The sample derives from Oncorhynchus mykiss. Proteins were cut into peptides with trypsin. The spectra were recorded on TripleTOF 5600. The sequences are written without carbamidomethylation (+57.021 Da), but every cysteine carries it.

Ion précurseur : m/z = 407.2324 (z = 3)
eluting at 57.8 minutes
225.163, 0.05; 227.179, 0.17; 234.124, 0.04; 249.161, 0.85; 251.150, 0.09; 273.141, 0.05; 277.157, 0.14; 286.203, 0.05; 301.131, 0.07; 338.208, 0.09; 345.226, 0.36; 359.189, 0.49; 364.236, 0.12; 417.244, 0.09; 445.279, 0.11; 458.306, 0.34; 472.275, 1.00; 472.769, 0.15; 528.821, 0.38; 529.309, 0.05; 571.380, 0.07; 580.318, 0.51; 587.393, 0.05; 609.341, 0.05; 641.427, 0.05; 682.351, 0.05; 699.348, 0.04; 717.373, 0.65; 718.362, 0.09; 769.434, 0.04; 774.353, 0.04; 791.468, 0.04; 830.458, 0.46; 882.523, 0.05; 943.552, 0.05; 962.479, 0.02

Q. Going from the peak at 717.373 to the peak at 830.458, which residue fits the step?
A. The gap equals 113.085 and corresponds to leucine or isoleucine (L/I), which has a residue mass of 113.084.

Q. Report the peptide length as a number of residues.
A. Residues: 9.

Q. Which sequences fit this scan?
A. YIILHYLER (99%)

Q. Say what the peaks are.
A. int(II) 227.179, a2 249.161, b2 277.157, int(HY) 301.131, y5^2+ 359.189, int(ILH) 364.236, y3 417.244, y7^2+ 472.275, y8^2+ 528.821, y4 580.318, y5-18 699.348, y5 717.373, y6 830.458, y7 943.552

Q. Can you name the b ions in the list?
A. b2.

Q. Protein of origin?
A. Methyltransferase type 11 domain-containing protein (GSONMT00025868001, A0A060XE14), residues 28 to 36 (other genes whose proteins hold it: 1).

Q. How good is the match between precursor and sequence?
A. Theoretical m/z = 407.2326, thus error = -0.6 ppm.

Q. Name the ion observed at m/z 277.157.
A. The peak at m/z 277.157 is the ion b2, which here means the first 2 residues (YI), charge 1+.